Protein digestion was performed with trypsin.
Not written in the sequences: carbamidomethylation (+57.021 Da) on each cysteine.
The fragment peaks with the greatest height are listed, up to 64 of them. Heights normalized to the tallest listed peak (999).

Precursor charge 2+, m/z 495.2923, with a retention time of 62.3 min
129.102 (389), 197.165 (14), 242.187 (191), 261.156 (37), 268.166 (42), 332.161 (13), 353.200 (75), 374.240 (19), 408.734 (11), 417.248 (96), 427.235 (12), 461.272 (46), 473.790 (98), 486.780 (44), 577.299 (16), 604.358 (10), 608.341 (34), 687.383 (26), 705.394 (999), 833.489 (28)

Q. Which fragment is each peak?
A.
y3 +GGK	261.156
y4 +I	374.240
y5 +S	461.272
y6 +F	608.341
y7 +P	705.394
y7^2	353.200
y8 +K	833.489
y8^2	417.248
y7-18	687.383
y8-17^2	408.734
b2-17	268.166
a1	129.102
precursor-17^2	486.780
int PFS	332.161

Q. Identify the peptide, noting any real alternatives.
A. [Carbamyl]-LKPFSIGGK, 85%

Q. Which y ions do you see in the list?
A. y3, y4, y5, y6, y7 and y8.

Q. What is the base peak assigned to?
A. m/z 705.394 = y7; the last 7 residues (PFSIGGK), charge 1+.